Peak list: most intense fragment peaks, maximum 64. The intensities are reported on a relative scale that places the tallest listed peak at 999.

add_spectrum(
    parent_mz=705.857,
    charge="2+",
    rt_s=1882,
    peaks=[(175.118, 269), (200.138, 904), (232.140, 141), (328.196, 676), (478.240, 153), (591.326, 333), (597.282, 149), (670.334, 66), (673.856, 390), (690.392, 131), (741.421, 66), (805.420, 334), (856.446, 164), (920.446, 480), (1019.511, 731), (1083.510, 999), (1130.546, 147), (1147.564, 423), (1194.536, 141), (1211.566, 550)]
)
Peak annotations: 175.12 (y1 +R), 232.14 (y2 +G), 478.24 (y4 +M(ox)V), 591.33 (y5 +I), 690.39 (y6 +V), 805.42 (y7 +D), 920.45 (y8 +D), 1083.51 (y9 +Y), 1211.57 (y10 +Q), 670.33 (y11 2+ +K), 200.14 (b2 +AK), 328.20 (b3 +Q), 741.42 (y7-CH4SO), 856.45 (y8-CH4SO), 1019.51 (y9-CH4SO), 1147.56 (y10-CH4SO), 1194.54 (y10-NH3), 597.28 (y10-H2O 2+), 673.86 (prec-CH4SO 2+)
Possible peptides:
1. AKQYDDVIM(ox)VGR | firm
PTMs: oxidation on M9
Calculated monoisotopic mass: 1409.6973 Da
Neutral mass: 1409.699 Da

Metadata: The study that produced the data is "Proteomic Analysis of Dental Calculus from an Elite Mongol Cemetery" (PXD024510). Shotgun palaeoproteomics of ancient human dental calculus from Mongol-era elite individuals in permafrost burials was used to detect dietary proteins, especially milk proteins from yak, horse, cattle and sheep/goat. Calculus from 11 adult individuals was analysed, one run per individual, with no experimental groups. Sample details: organism: Homo sapiens; material: dental calculus (archaeological); extract: SP3 protein extraction, trypsin digest. For digestion, trypsin was used.